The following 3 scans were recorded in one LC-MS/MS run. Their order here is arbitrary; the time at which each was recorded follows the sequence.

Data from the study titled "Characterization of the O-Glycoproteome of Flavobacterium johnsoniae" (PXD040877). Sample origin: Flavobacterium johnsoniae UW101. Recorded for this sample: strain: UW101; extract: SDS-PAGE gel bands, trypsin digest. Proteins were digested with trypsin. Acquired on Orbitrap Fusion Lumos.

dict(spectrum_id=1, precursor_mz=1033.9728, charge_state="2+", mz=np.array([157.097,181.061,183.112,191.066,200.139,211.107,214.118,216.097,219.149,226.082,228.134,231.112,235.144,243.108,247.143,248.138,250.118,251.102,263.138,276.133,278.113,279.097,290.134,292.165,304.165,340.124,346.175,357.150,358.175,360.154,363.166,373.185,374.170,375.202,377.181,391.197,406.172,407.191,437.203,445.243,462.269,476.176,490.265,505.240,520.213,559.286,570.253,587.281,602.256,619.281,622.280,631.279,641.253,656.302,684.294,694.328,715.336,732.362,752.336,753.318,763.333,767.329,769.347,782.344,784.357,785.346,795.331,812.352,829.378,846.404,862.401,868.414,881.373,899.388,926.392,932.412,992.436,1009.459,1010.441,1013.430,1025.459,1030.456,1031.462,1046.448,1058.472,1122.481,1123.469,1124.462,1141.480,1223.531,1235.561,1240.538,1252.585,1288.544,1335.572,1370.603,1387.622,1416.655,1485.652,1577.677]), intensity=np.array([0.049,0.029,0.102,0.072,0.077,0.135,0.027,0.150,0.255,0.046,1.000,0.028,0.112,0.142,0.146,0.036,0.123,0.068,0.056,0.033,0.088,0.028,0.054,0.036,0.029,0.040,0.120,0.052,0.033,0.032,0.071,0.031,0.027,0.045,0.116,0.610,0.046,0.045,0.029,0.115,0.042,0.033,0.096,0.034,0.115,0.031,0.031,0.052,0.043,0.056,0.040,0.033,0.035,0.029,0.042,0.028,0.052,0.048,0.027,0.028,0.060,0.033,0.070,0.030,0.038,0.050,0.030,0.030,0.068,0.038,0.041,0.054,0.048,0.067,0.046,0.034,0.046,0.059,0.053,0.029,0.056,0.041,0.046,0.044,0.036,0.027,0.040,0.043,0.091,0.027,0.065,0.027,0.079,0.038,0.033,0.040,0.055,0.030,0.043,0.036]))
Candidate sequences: {"LNYVNQNYKDYSQFVGD": "high"}
Assigned peaks: 191.066 -> y2 +GD, 290.134 -> y3 +V, 437.203 -> y4 +F, 1058.472 -> y9, 1335.572 -> y11 +NY, 1577.677 -> y13 +NQ, 228.134 -> b2 +LN, 391.197 -> b3 +Y, 490.265 -> b4 +V, 732.362 -> b6 +NQ, 846.404 -> b7 +N, 1009.459 -> b8 +Y, 1252.585 -> b10 +KD, 602.256 -> y10-H2O++, 211.107 -> b2-NH3, 373.185 -> b3-H2O, 374.170 -> b3-NH3, 587.281 -> b5-NH3, 715.336 -> b6-NH3, 829.378 -> b7-NH3, 992.436 -> b8-NH3, 1235.561 -> b10-NH3, 1485.652 -> b12-NH3, 200.139 -> a2, 462.269 -> a4, 1025.459 -> precursor-NH3++, 157.097 -> int(VG), 214.118 -> int(VN), 216.097 -> int(SQ), 219.149 -> int(FV-CO), 235.144 -> int(YV-CO), 243.108 -> int(NQ), 247.143 -> int(FV), 248.138 -> int(QF-CO), 250.118 -> int(NY-CO), 251.102 -> int(YS), 263.138 -> int(YV), 276.133 -> int(QF), 278.113 -> int(NY), 279.097 -> int(DY), 292.165 -> int(YK), 304.165 -> int(FVG), 357.150 -> int(NQN), 363.166 -> int(SQF), 375.202 -> int(QFV), 377.181 -> int(NYV), 406.172 -> int(QNY), 407.191 -> int(YKD), 505.240 -> int(YVNQ), 520.213 -> int(NQNY), 570.253 -> int(YKDY)
RT: 40.4 min

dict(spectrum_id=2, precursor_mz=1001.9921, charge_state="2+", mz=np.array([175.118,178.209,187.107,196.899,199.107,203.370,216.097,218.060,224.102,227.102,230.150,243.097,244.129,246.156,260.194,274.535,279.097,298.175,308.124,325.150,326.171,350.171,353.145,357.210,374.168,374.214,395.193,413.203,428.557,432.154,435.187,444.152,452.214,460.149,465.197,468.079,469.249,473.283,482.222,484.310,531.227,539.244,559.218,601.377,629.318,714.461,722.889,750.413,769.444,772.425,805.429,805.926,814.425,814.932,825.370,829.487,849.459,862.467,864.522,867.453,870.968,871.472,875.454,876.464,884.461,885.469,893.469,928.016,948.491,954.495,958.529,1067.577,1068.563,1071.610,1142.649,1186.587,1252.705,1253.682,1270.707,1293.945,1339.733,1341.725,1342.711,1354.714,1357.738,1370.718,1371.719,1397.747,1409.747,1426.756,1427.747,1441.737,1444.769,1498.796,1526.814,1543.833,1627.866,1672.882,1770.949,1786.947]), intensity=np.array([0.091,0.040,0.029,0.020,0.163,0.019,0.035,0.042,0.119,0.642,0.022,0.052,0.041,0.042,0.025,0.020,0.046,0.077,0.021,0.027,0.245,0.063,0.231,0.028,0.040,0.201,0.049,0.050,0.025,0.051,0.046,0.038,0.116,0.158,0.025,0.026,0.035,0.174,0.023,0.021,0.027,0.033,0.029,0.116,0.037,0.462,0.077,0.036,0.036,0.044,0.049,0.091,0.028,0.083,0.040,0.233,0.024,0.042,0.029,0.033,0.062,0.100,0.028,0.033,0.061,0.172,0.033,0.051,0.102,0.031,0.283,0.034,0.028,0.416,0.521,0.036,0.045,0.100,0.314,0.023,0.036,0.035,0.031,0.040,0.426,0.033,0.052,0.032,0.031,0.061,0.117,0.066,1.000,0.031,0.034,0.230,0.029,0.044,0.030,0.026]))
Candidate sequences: {"GC[Carbamidomethyl]P[Oxidation]EVSSQALEDLKVQAR": "fairly high"}
Assigned peaks: 175.118 -> y1 +R, 246.156 -> y2 +A, 374.214 -> y3 +Q, 473.283 -> y4 +V, 601.377 -> y5 +K, 714.461 -> y6 +L, 829.487 -> y7 +D, 958.529 -> y8 +E, 1071.610 -> y9 +L, 1142.649 -> y10 +A, 1270.707 -> y11 +Q, 1357.738 -> y12 +S, 1444.769 -> y13 +S, 722.889 -> y13++, 1543.833 -> y14 +V, 772.425 -> y14++, 1672.882 -> y15 +E, 893.469 -> y16++ +P[Oxidation], 218.060 -> b2 +GC[Carbamidomethyl], 460.149 -> b4 +P[Oxidation]E, 559.218 -> b5 +V, 1252.705 -> y11-H2O, 1253.682 -> y11-NH3, 1339.733 -> y12-H2O, 1426.756 -> y13-H2O, 1427.747 -> y13-NH3, 1526.814 -> y14-NH3, 884.461 -> y16-H2O++, 432.154 -> a4, 187.107 -> int(VS), 216.097 -> int(SQ), 243.097 -> int(P[Oxidation]E), 357.210 -> int(DLK), 374.168 -> int(SSQA)
RT: 33.8 min

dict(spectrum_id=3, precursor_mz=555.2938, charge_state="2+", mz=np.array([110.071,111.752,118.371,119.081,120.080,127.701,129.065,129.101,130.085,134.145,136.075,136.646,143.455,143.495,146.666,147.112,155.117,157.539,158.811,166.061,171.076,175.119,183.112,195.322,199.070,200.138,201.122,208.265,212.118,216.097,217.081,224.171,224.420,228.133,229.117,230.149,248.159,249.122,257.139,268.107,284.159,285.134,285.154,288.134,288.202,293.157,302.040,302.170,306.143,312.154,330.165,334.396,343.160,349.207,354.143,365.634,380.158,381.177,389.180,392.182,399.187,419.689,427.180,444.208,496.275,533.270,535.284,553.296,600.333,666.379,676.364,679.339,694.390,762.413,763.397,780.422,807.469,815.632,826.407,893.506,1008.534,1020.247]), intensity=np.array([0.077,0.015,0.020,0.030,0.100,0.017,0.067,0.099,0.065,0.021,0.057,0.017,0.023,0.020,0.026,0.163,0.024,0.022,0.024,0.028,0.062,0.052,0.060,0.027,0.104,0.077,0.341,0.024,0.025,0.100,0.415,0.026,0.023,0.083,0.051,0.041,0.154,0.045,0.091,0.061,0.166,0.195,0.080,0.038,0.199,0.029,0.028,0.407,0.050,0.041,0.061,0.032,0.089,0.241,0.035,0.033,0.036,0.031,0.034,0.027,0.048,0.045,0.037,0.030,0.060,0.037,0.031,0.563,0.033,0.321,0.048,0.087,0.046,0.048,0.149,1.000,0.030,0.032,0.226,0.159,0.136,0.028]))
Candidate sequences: {"TN[Deamidated]INLGFTTK": "high"}
Assigned peaks: 147.112 -> y1 +K, 248.159 -> y2 +T, 349.207 -> y3 +T, 496.275 -> y4 +F, 553.296 -> y5 +G, 666.379 -> y6 +L, 780.422 -> y7 +N, 893.506 -> y8 +I, 1008.534 -> y9 +N[Deamidated], 217.081 -> b2 +TN[Deamidated], 330.165 -> b3 +I, 444.208 -> b4 +N, 129.101 -> y1-H2O, 130.085 -> y1-NH3, 230.149 -> y2-H2O, 535.284 -> y5-H2O, 762.413 -> y7-H2O, 763.397 -> y7-NH3, 199.070 -> b2-H2O, 312.154 -> b3-H2O, 427.180 -> b4-NH3, 302.170 -> a3, 200.138 -> int(IN-CO), 201.122 -> int(N[Deamidated]I-CO), 228.133 -> int(IN), 229.117 -> int(N[Deamidated]I), 249.122 -> int(FT), 285.154 -> int(NLG), 288.134 -> int(GFT-H2O), 306.143 -> int(GFT), 343.160 -> int(N[Deamidated]IN), 120.080 -> F immonium
RT: 38.1 min